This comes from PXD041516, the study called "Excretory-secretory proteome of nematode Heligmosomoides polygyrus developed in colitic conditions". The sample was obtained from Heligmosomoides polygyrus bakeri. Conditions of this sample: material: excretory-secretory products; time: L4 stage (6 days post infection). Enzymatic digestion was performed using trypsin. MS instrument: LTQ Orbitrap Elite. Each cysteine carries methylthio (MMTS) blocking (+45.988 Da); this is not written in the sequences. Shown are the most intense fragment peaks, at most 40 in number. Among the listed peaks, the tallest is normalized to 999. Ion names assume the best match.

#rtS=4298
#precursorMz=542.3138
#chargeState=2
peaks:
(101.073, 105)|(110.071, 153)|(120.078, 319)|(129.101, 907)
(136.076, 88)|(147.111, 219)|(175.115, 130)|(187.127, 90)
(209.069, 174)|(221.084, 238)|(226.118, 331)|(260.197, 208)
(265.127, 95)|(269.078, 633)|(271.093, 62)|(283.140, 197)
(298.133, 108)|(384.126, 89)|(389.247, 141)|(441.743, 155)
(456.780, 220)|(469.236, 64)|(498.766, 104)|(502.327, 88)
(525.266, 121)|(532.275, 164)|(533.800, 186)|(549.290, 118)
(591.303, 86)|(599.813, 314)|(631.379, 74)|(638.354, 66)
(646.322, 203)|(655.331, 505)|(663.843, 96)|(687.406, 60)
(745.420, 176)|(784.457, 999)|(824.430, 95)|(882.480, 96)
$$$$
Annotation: 129.101 -> y1-H2O, 147.111 -> y1, 260.197 -> y2, 283.140 -> b3-NH3, 456.780 -> y8^2+, 525.266 -> internal PNLAE, 533.800 -> parent-NH3^2+, 638.354 -> internal PNLAEL, 687.406 -> y6, 784.457 -> y7, 824.430 -> b8
Best match: GNKPNLAELK (near certain, 98%)
Chemical formula: C47H82N14O15
Calculated monoisotopic mass: 1082.6084 Da
Precursor error: +4.3 ppm
Bond coverage: 5 of 9
Organism: Heligmosomoides polygyrus
Observed mass: 1082.613 Da
Termini: one end was not made by the enzyme